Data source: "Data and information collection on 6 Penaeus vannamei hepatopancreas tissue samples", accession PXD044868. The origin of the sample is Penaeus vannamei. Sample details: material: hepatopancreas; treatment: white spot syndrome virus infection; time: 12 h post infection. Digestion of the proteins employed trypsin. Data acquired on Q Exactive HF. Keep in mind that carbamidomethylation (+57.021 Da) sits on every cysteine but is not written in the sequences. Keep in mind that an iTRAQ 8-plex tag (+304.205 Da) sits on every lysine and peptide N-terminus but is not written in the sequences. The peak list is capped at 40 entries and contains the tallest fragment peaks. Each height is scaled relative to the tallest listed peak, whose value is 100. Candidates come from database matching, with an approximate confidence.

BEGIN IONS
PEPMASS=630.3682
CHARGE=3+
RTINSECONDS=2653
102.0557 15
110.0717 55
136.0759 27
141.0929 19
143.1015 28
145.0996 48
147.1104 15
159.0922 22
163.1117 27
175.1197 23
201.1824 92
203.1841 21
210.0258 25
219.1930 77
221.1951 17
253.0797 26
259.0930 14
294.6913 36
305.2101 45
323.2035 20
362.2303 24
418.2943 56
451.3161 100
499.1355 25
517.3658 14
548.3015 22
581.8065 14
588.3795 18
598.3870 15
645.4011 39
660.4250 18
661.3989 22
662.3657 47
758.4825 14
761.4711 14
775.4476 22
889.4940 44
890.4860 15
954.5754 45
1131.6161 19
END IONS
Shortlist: {"LEDINLEIGHK": 0.99}
Formula: C70[13C]14H141N21[15N]2O25
Theoretical neutral mass: 1888.0879 Da
Precursor mass error: -2.7 ppm
Intensity explained: 43%
Backbone bonds with an ion: 8 of 10
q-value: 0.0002
Labelled peaks: 451.3161 [y1], 418.2943 [b1], 110.0717 [H immonium], 662.3657 [b3], 305.2101 [tag ion], 889.4940 [b5], 645.4011 [y3], 294.6913 [y2++], 775.4476 [b4], 323.2035 [y3++], 1131.6161 [b7], 588.3795 [y2], 102.0557 [E immonium], 758.4825 [y4]